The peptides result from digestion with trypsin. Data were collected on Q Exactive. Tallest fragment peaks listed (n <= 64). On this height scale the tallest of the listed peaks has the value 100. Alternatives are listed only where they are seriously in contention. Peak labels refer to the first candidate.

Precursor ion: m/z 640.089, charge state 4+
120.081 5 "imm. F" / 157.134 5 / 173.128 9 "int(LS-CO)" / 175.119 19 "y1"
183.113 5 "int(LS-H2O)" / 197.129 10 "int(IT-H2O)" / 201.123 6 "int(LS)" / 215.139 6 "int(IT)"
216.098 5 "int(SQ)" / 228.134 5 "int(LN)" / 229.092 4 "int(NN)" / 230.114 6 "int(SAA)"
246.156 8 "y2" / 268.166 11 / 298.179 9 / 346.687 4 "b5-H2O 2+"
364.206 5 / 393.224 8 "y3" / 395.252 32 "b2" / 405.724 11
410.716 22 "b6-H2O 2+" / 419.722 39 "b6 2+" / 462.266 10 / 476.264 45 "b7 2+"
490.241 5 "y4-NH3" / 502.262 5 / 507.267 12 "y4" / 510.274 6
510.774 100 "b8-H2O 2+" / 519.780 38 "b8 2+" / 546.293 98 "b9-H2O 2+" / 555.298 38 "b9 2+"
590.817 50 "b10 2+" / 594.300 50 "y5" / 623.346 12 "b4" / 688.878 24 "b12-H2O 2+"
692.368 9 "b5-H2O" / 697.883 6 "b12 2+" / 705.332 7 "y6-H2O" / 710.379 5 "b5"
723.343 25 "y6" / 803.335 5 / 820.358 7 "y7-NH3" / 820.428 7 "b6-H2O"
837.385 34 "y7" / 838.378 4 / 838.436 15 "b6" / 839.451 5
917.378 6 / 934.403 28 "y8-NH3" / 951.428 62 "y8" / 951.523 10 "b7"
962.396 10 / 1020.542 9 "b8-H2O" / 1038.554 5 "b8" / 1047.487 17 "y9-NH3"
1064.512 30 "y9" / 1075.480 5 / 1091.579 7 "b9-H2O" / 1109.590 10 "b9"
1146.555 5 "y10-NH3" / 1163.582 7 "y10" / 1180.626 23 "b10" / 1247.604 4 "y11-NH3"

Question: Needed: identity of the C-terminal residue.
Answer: Arginine (R).

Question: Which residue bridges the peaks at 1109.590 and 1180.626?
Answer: It works out to 71.036, which fits alanine (A) (residue mass 71.037).

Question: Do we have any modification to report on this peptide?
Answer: Yes (an iTRAQ 4-plex tag on the N-terminus).

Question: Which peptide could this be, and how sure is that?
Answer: (itraq4)-LHPMSQLSAAITVLNNESNFAR
Probability: 99%

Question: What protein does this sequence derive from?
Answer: Citrate synthase (Csl, Q80X68), residues 162 to 183.

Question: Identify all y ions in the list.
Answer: y1, y2, y3, y4, y5, y6, y7, y8, y9 and y10.

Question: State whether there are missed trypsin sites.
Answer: The peptide contains none.